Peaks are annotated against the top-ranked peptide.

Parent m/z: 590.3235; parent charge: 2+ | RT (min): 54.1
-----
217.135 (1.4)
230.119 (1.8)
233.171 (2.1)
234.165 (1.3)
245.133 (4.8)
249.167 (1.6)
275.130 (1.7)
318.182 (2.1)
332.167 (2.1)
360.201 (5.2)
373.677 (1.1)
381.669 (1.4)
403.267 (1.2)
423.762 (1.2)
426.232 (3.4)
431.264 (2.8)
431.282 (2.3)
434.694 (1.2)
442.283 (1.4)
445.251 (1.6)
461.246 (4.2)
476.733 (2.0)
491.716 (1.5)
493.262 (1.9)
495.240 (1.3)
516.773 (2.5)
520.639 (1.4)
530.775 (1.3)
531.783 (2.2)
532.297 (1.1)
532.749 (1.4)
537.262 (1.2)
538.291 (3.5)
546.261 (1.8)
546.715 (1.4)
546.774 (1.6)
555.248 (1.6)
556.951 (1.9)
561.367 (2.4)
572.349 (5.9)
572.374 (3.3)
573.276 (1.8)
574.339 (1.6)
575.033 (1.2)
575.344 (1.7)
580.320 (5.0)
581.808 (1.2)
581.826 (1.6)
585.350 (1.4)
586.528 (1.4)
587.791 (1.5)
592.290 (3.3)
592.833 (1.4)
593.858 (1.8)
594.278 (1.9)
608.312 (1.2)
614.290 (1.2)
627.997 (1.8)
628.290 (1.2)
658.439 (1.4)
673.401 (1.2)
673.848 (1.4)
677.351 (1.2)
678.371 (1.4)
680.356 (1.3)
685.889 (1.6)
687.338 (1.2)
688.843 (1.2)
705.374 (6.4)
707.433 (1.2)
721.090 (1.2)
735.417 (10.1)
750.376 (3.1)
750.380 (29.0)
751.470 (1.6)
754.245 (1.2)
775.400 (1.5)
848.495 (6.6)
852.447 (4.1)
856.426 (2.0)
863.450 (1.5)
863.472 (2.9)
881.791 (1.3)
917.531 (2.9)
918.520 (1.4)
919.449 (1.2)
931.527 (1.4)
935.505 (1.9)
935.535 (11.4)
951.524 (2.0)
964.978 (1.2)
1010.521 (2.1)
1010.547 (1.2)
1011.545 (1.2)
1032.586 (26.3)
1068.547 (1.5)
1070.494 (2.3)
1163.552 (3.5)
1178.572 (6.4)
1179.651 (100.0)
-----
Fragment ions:
| m/z | ion |
|---|---|
| 360.201 | y3 |
| 572.349 | y5 |
| 735.417 | y6 |
| 848.495 | y7 |
| 935.535 | y8 |
| 1032.586 | y9 |
| 245.133 | b2 |
| 332.167 | b3 |
| 445.251 | b4 |
| 608.312 | b5 |
| 917.531 | y8-H2O |
| 918.520 | y8-NH3 |
| 217.135 | a2 |
| 580.320 | a5 |
| 581.808 | parent-NH3 2+ |
| 1179.651 | parent |
Candidate sequences:
#1 FPSLYIVGQR (confidence 0.90)
Mods: none
Precursor mass error: -10.5 ppm
Explained intensity: 50%
Bond coverage: 6 of 9
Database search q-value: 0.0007
Protein: Phospholipid-transporting ATPase (ATP8B1, E1BPC3)
Likely interfering peptide: AVFIPDIYSR, 2+, precursor 590.82. Ions: b3 318.182, b4 431.264, y6 750.380, y7 863.472

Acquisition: Organism: Bos taurus. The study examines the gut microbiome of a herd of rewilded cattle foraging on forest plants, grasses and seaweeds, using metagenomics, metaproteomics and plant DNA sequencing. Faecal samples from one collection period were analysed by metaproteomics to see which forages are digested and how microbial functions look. Sample details: material: feces; setting: rewilded free-ranging herd, forest and coastal foraging; extract: microbial cell protein, in-gel tryptic digest. Proteins were proteolysed with trypsin. The instrument used was timsTOF Pro.